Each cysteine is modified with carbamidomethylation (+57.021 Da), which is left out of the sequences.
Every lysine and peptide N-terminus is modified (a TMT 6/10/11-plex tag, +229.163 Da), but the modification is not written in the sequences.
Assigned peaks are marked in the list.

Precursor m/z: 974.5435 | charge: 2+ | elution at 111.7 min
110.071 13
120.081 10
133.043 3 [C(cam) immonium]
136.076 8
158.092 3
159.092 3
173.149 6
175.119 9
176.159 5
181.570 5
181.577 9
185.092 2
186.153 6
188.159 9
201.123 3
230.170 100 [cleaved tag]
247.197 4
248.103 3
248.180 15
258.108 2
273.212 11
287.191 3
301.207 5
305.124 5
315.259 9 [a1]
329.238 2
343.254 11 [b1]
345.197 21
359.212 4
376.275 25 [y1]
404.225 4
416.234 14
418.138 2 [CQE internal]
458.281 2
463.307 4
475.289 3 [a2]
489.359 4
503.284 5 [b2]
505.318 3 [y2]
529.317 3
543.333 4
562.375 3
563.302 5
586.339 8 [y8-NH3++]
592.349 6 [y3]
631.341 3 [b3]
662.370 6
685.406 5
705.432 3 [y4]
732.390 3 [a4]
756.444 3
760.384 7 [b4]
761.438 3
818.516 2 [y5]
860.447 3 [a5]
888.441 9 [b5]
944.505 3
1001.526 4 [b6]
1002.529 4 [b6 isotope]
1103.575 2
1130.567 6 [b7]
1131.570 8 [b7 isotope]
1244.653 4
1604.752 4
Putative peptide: LCQEQLELLSEK (prob. 0.99)
Formula: C79[13C]8H148N18[15N]2O27S
Calculated monoisotopic mass: 1947.0753 Da
Share of listed intensity explained: 48%
Bond coverage: 11 of 11
Organism: Mus musculus
Observed mass: 1947.072 Da
Stretches of unproven order: none

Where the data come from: Source species: Mus musculus. Digest: trypsin. Fragmentation by HCD; spectra measured on Orbitrap Eclipse.